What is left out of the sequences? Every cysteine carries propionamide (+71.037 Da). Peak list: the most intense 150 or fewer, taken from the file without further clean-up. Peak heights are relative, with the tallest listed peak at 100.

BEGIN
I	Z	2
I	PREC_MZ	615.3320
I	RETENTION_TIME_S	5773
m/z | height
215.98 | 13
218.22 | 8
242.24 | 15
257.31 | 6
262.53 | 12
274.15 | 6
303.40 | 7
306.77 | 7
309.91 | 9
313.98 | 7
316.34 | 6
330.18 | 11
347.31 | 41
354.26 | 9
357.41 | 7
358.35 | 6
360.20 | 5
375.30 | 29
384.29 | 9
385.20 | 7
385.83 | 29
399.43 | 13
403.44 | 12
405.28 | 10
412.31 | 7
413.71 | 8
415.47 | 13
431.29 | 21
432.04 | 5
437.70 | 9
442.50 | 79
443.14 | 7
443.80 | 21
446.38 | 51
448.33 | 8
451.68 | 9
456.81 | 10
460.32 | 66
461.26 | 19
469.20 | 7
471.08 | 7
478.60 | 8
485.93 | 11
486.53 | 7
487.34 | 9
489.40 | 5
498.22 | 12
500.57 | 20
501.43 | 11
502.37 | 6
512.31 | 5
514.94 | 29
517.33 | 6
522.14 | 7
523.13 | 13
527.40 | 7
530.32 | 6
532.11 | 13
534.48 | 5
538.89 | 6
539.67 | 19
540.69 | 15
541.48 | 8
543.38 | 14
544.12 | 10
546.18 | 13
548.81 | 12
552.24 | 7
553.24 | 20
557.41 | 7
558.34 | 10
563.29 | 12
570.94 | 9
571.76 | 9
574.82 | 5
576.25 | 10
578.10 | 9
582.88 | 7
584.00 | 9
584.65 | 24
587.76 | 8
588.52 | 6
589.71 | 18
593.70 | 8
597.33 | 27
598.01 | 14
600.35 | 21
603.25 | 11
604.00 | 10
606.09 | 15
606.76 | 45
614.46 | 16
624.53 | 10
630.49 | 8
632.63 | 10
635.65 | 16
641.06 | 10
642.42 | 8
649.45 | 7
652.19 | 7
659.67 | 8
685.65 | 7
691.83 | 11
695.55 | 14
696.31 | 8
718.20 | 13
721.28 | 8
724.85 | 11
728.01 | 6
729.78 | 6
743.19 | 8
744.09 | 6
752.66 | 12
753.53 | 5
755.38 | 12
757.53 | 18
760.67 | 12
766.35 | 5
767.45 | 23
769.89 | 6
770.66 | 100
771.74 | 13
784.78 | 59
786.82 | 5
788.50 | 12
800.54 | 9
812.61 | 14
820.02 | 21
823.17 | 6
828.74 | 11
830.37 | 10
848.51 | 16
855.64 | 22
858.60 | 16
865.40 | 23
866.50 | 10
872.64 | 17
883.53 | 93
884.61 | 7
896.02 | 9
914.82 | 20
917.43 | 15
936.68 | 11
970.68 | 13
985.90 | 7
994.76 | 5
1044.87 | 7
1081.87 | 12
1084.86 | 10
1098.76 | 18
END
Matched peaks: 242.24 y2-H2O; 347.31 y3 or a3; 357.41 b3-H2O; 375.30 b3; 446.38 b4; 460.32 y4; 461.26 y4 isotope; 543.38 b5; 606.76 prec-H2O²⁺; 770.66 b7; 771.74 b7 isotope; 784.78 y7; 855.64 y8; 883.53 b8; 884.61 b8 isotope; 970.68 b9; 1098.76 b10
Interpretation: CSLAPNIISQL
Probability correct: 0.99
Lower-ranked matches: -
Precursor error: +0.7 ppm | Bonds covered: 7 of 10 | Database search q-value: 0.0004 | Source protein: Peroxiredoxin-5, mitochondrial (PRDX5, P30044) | Specificity: one end was not made by the enzyme | Residues whose order the peaks leave open: C1-L3, N6-I7

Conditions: organism=Homo sapiens. Sample details: material: neurons. Proteolysis was carried out with trypsin. Note that the data were acquired on LTQ Orbitrap Velos with CID fragmentation. Fragment tolerance: 0.5 m/z.